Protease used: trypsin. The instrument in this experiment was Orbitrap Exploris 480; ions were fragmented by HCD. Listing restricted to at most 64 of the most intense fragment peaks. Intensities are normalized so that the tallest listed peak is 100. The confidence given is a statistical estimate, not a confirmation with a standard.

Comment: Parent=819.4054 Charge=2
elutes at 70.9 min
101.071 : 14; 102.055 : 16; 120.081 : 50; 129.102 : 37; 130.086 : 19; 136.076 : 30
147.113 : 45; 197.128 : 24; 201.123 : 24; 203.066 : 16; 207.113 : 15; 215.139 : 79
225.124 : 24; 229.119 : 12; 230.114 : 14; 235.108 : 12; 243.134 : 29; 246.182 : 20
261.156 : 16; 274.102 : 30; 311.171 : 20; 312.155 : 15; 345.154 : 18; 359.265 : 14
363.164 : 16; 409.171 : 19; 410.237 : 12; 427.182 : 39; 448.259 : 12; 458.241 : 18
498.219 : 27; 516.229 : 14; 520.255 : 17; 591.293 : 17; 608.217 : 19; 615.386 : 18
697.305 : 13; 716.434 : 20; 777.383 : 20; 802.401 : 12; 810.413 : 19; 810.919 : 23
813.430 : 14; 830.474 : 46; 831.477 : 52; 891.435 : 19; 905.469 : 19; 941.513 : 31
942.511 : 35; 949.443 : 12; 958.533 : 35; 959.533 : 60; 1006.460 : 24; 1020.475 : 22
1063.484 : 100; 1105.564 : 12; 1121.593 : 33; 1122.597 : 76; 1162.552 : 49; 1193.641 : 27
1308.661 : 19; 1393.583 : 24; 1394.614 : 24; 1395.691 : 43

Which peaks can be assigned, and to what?
147.113 y1, 261.156 y2, 520.255 y4, 591.293 y5, 949.443 y9, 1006.460 y10, 1063.484 y11, 1162.552 y12, 363.164 b4, 129.102 y1-H2O, 130.086 y1-NH3, 345.154 b4-H2O, 458.241 b5-H2O, 101.071 a2, 120.081 immonium F

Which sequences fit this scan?
GAFSLVGGGDSVAC[+57.0215]VNK
Reliability: 0.99